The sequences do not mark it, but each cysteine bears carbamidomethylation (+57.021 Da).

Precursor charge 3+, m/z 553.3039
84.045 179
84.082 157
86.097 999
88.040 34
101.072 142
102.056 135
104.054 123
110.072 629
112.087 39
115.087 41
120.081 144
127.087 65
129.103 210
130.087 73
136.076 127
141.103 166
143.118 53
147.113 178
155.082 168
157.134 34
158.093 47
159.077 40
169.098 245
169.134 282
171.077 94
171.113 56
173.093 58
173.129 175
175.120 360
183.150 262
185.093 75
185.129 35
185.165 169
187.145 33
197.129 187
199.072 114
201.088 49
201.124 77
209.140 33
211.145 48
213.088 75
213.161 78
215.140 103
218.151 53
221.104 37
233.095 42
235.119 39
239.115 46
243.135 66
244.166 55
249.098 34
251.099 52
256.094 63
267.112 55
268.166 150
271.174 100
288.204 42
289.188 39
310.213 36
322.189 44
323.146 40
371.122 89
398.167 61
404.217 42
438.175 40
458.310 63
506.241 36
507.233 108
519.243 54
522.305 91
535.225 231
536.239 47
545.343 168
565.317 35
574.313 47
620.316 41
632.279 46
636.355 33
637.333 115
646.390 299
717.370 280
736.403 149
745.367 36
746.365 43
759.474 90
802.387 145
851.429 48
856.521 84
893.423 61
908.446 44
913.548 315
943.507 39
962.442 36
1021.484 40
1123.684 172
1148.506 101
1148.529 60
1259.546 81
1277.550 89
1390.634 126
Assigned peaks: imm. Q-NH3 at 84.05, imm. L/I at 86.10, imm. D at 88.04, imm. Q at 101.07, imm. H at 110.07, imm. R-NH3 at 112.09, y(1)-NH3 at 158.09, y(1) at 175.12, a(2) at 185.09, b(2) at 213.09, internal PIG at 268.17, y(2)-NH3 at 271.17, y(2) at 288.20, internal GQH at 323.15, b(4) at 398.17, internal DGQH at 438.18, y(4) at 458.31, a(5) at 507.23, b(5) at 535.23, y(5) at 545.34, b(13)-H2O++ at 620.32, b(6) at 632.28, y(6) at 646.39, a(7) at 717.37, b(7) at 745.37, y(7) at 759.47, b(8) at 802.39, y(8) at 856.52, y(9) at 913.55, y(11) at 1123.68
Shortlist:
1) PDGQHPIGPITSGILR 0.99
Modifications: none
Calculated mass: 1656.8948 Da
Mass error: -2.9 ppm
Backbone bonds with an ion: 12 of 15
Precursor neutral mass: 1656.890 Da
Termini: one end was not made by the enzyme
Stretches of unproven order: P1-D2, G3-Q4, G13-I14

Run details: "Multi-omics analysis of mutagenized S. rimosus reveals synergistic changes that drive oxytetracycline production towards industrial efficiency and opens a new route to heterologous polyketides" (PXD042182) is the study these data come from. Sampled organism(s): Streptomyces rimosus subsp. rimosus. The digesting enzyme was trypsin. The spectra were recorded on Q Exactive HF. These are deconvoluted peaks, so an ion of higher charge, the precursor included, can appear at its 1+ m/z.